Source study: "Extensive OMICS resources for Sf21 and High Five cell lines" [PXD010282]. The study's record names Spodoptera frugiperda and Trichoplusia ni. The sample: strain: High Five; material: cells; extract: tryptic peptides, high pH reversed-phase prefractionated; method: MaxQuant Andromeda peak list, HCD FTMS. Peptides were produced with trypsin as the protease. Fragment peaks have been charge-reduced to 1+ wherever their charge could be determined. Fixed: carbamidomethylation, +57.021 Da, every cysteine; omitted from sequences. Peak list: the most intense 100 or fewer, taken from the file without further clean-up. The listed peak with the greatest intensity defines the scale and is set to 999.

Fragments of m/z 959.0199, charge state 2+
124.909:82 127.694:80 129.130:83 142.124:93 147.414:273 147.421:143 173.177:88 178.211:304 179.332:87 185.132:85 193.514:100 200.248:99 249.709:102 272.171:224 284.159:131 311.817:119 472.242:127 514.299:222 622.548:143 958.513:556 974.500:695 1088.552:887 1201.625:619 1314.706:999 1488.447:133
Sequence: ITSTTVLINPFTDIEPR (probable)
Modified residues: none
From protein: Spliceosome-associated protein CWC27 homolog (LOC113504105, A0A7E5WNU5)
Precursor neutral mass: 1916.025 Da
Assignments: y2+ 272.171 | b3-H2O+ 284.159 | y4+ 514.299 | y8+ 974.500 | y9+ 1088.552 | y10+ 1201.625 | y11+ 1314.706